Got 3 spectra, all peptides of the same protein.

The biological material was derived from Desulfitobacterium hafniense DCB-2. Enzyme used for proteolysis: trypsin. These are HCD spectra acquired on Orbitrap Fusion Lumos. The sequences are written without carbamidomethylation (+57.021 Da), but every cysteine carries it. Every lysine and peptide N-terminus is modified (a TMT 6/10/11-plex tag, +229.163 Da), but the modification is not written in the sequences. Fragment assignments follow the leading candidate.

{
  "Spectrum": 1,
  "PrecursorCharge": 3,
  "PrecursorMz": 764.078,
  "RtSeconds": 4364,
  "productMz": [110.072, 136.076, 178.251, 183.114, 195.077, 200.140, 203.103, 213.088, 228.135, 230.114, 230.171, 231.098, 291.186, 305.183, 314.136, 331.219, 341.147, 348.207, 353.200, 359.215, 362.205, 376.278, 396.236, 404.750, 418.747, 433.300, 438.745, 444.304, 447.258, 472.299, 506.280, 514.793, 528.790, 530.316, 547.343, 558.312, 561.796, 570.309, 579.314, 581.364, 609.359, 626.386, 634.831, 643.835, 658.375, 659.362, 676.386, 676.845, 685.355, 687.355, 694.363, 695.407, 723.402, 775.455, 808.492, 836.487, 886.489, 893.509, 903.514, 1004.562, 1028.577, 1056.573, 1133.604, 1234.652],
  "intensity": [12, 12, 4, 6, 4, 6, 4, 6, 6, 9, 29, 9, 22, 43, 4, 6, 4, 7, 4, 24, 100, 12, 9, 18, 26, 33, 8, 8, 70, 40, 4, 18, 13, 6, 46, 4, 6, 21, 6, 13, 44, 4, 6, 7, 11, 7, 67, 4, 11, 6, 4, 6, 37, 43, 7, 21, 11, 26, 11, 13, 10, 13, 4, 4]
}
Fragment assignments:
376.278	y1 +K
433.300	y2 +G
547.343	y3 +N
676.386	y4 +E
775.455	y5 +V
903.514	y6 +Q
1004.562	y7 +T
1133.604	y8 +E
1234.652	y9 +T
359.215	b1 +E
472.299	b2 +L
609.359	b3 +H
305.183	b3++
723.402	b4 +N
362.205	b4++
836.487	b5 +L
418.747	b5++
893.509	b6 +G
447.258	b6++
1056.573	b7 +Y
528.790	b7++
579.314	b8++ +T
643.835	b9++ +E
694.363	b10++ +T
530.316	y3-NH3
658.375	y4-H2O
659.362	y4-NH3
886.489	y6-NH3
353.200	b4-H2O++
438.745	b6-NH3++
570.309	b8-H2O++
634.831	b9-H2O++
685.355	b10-H2O++
331.219	a1
444.304	a2
581.364	a3
695.407	a4
808.492	a5
1028.577	a7
200.140	int. NL-CO
203.103	int. TE-CO
213.088	int. TE-H2O
228.135	int. NL
230.114	int. TQ
231.098	int. TE
110.072	immonium H
136.076	immonium Y
230.171	cleaved tag
Likeliest peptide: ELHNLGYTETQVENGK
Confidence: secure
Other possibilities: n/a

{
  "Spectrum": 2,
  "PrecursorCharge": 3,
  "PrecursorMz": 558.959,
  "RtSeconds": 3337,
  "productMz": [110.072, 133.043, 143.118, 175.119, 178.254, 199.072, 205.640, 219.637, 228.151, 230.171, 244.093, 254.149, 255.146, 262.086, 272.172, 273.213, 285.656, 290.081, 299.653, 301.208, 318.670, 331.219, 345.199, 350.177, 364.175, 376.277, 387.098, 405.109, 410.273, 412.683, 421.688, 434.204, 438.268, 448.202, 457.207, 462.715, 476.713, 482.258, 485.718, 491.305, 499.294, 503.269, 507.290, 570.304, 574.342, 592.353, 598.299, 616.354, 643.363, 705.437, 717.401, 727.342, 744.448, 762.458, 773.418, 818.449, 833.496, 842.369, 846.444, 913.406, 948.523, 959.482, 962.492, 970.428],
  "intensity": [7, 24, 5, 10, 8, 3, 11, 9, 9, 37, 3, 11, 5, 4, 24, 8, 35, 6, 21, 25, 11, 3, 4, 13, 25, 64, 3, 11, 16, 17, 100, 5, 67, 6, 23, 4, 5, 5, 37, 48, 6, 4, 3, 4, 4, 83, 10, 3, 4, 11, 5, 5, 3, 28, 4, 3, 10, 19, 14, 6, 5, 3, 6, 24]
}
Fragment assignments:
376.277	y1 +K
491.305	y2 +D
592.353	y3 +T
705.437	y4 +L
762.458	y5 +G
833.496	y6 +A
948.523	y7 +D
301.208	b1 +A
438.268	b2 +H
219.637	b2++
598.299	b3 +C
299.653	b3++
727.342	b4 +E
364.175	b4++
842.369	b5 +D
421.688	b5++
913.406	b6 +A
457.207	b6++
970.428	b7 +G
485.718	b7++
574.342	y3-H2O
744.448	y5-H2O
412.683	b5-H2O++
448.202	b6-H2O++
476.713	b7-H2O++
273.213	a1
410.273	a2
570.304	a3
244.093	int. DAG
262.086	int. CE-CO
290.081	int. CE
387.098	int. CED-H2O
405.109	int. CED
110.072	immonium H
133.043	immonium C(cam)
230.171	cleaved tag
Likeliest peptide: AHCEDAGLTDK
Confidence: secure
Other possibilities: n/a

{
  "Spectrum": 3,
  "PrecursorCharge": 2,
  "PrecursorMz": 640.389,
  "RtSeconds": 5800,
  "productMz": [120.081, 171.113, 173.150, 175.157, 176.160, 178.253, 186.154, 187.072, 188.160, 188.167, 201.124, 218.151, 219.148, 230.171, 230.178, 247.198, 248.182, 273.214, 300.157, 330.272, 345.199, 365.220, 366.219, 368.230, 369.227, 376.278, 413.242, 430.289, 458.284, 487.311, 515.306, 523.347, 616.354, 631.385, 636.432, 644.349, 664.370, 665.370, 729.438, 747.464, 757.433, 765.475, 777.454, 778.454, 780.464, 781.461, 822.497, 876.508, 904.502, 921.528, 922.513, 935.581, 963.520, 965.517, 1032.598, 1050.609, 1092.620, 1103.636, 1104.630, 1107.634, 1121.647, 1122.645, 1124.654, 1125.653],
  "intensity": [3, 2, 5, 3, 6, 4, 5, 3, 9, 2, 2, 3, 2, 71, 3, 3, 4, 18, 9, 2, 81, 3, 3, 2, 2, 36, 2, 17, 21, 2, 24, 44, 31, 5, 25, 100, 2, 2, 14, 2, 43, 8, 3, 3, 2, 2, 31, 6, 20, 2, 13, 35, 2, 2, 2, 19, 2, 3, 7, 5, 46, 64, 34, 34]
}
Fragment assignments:
376.278	y1 +K
523.347	y2 +F
636.432	y3 +I
765.475	y4 +E
822.497	y5 +G
935.581	y6 +L
345.199	b1 +D
458.284	b2 +L
515.306	b3 +G
644.349	b4 +E
757.433	b5 +I
904.502	b6 +F
747.464	y4-H2O
430.289	a2
487.311	a3
616.354	a4
729.438	a5
876.508	a6
631.385	prec-H2O++
171.113	int. LG
187.072	int. GE
300.157	int. LGE
413.242	int. LGEI
120.081	immonium F
230.171	cleaved tag
Likeliest peptide: DLGEIFK
Confidence: secure
Other possibilities: n/a

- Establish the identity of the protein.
  Putative RNA methylase (Dhaf_3242, B8G1K8).

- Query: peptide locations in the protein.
  ELHNLGYTETQVENGK (21-36), AHCEDAGLTDK (270-280), DLGEIFK (322-328).

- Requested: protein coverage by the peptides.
  9% of the sequence (34 out of 382 residues).